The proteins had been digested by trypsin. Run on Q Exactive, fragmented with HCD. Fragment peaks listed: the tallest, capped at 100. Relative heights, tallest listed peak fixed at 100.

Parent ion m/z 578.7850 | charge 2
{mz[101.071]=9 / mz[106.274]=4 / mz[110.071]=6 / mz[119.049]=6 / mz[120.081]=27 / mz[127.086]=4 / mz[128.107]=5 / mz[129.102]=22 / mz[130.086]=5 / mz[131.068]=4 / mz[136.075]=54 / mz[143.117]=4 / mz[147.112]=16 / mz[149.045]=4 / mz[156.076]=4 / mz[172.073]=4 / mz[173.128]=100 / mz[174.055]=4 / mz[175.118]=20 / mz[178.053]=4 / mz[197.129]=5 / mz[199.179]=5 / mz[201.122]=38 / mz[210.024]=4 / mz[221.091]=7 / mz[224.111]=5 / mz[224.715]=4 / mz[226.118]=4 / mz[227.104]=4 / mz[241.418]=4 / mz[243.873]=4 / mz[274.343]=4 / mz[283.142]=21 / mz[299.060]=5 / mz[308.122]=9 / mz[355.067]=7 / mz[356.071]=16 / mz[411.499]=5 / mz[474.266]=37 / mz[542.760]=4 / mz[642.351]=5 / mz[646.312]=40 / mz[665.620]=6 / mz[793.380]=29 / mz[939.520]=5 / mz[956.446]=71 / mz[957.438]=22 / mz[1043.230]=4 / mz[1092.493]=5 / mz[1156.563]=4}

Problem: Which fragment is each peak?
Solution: Imm-F (120.081), Imm-Y (136.075), a2 (173.128), y1 (175.118), b2 (201.122), y4 (474.266), y6 (646.312), y7 (793.380), y8 (956.446), prec (1156.563)

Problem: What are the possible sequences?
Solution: TVYFGDIGER, 0.98

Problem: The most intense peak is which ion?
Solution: m/z 173.128 is identified as a2, representing the first 2 residues (TV), charge 1+, minus CO.

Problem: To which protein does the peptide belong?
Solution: ABC transporter G family member 9 (abcG9, Q8T683, Dictyostelium discoideum), residues 1044 to 1053; number of other genes with the same peptide: 2.

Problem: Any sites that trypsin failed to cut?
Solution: It has none.